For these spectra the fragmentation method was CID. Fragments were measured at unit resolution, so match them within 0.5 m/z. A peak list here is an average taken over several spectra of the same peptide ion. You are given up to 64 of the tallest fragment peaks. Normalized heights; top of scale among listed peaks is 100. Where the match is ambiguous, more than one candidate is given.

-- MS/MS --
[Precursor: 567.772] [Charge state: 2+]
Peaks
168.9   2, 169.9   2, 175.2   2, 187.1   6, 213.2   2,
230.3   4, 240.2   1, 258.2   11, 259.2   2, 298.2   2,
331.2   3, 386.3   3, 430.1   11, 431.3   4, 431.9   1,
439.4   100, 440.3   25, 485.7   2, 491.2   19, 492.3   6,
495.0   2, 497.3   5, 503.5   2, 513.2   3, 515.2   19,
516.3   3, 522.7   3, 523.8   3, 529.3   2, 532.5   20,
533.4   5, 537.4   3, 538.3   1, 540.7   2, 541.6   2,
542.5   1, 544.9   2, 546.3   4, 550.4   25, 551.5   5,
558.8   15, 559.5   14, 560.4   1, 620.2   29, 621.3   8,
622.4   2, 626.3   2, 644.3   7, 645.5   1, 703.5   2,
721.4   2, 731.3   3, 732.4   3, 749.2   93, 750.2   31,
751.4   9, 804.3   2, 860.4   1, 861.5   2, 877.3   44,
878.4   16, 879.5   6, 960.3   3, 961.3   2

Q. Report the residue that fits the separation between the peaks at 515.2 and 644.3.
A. The step is 129.1; glutamate (E) has residue mass 129.0 and matches it.

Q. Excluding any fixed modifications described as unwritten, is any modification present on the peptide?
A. Yes: carbamidomethylation on C6.

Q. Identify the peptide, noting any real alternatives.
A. AWKEEC[Carbamidomethyl]GVR
Confidence: 0.99

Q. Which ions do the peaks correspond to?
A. 258.2 [b2 or b4(2+)], 331.2 [y3], 386.3 [b3], 430.1 [y7-H2O(2+)], 439.4 [y7(2+)], 491.2 [y4], 492.3 [y4 iso1], 497.3 [b4-H2O], 515.2 [b4], 516.3 [b4 iso1], 532.5 [y8(2+)], 558.8 [parent-H2O(2+)], 559.5 [parent-NH3(2+)], 620.2 [y5], 621.3 [y5 iso1], 626.3 [b5-H2O], 644.3 [b5], 731.3 [y6-H2O], 749.2 [y6], 750.2 [y6 iso1], 804.3 [b6], 877.3 [y7], 878.4 [y7 iso1], 960.3 [b8], 961.3 [b8 iso1]

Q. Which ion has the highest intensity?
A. At m/z 439.4: y7(2+), corresponding to the last 7 residues (KEECGVR), charge 2+.

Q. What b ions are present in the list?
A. b3, b4, b5, b6 and b8.

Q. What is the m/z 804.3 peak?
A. m/z 804.3 = b6; the first 6 residues (AWKEEC), charge 1+.

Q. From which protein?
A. 3'(2'),5'-bisphosphate nucleotidase CysQ (cysQ, P22255), residues 131 to 139.